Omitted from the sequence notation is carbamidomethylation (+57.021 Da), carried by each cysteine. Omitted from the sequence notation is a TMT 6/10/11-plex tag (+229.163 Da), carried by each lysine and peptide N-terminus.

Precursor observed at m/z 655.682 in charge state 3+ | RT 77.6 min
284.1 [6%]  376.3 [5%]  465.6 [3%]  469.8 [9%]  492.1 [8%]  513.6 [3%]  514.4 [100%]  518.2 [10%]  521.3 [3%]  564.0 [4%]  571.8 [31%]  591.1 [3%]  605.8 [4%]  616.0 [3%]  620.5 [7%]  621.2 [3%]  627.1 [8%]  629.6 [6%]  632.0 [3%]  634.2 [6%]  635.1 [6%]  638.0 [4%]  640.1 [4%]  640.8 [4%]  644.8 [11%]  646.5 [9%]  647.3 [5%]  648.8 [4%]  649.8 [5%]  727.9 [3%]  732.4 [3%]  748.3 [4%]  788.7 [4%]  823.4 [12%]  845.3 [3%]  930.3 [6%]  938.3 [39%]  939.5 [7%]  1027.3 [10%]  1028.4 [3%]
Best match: VYYPADPPPYIDGIR, probable
Formula: C91[13C]4H138N19[15N]O25
Intensity explained: 64%
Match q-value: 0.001
Residues the ladder does not order: V1-Y2, Y3-A5, P8-R15
Ion assignments:
284.1 [6%](?)  376.3 [5%](?)  465.6 [3%](y8++)  469.8 [9%](b6++)  492.1 [8%](b2)  513.6 [3%](?)  514.4 [100%](y9++)  518.2 [10%](b7++)  521.3 [3%](?)  564.0 [4%](?)  571.8 [31%](y10++)  591.1 [3%](?)  605.8 [4%](?)  616.0 [3%](?)  620.5 [7%](?)  621.2 [3%](?)  627.1 [8%](?)  629.6 [6%](?)  632.0 [3%](?)  634.2 [6%](?)  635.1 [6%](?)  638.0 [4%](?)  640.1 [4%](?)  640.8 [4%](?)  644.8 [11%](?)  646.5 [9%](?)  647.3 [5%](?)  648.8 [4%](?)  649.8 [5%](?)  727.9 [3%](?)  732.4 [3%](?)  748.3 [4%](?)  788.7 [4%](?)  823.4 [12%](b5)  845.3 [3%](?)  930.3 [6%](y8)  938.3 [39%](b6)  939.5 [7%](b6 isotope)  1027.3 [10%](y9)  1028.4 [3%](y9 isotope)

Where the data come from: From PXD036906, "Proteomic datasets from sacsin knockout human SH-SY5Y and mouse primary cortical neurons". Species sampled: Mus musculus. Lysates acetone precipitated, reduced, alkylated, trypsin digested, TMT labelled and mixed, high pH reversed-phase fractionated into 24 concatenated fractions; nanoLC C18 on Orbitrap Fusion Lumos in SPS-MS3 mode. Digestion: trypsin. Fragmentation was carried out by CID. Low-resolution MS/MS; allow 0.5 m/z on fragment masses.